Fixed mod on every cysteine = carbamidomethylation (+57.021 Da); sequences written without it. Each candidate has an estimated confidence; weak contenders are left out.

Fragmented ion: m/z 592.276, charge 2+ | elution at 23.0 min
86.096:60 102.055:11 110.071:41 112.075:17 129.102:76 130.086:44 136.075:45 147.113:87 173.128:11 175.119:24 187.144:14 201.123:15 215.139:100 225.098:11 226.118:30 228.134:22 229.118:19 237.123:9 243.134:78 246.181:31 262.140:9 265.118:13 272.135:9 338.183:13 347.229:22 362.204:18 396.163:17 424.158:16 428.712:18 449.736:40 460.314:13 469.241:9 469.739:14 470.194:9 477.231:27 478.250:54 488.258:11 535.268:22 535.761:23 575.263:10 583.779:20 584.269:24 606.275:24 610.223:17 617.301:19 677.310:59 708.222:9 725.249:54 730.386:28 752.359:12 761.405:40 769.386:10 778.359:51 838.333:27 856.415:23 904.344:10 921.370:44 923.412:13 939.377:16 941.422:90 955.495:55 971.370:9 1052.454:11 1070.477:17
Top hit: LEYTAEDNTK - 99%
Formula: C50H78N12O21; Calculated mass: 1182.5404 Da; Bonds covered: 7 of 9; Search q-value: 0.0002; Protein: Threonine--tRNA ligase (thrS, A0A0S3UHV0); Taxon: Prevotella intermedia; Precursor neutral mass: 1182.537 Da; Residues whose order the peaks leave open: L1-E2, N8-T9
Peak annotations: 147.113 is y1; 362.204 is y3; 477.231 is y4; 606.275 is y5; 677.310 is y6; 778.359 is y7; 941.422 is y8; 243.134 is b2; 129.102 is y1-H2O; 130.086 is y1-NH3; 923.412 is y8-H2O; 1052.454 is y9-H2O; 215.139 is a2; 237.123 is int(YT-CO); 265.118 is int(YT); 86.096 is imm(L/I); 102.055 is imm(E); 136.075 is imm(Y)

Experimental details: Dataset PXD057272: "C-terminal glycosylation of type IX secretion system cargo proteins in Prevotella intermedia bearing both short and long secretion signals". The specimen is from Prevotella intermedia ATCC 25611 = DSM 20706. The proteins underwent trypsin digestion. Instrument: Orbitrap Fusion Lumos.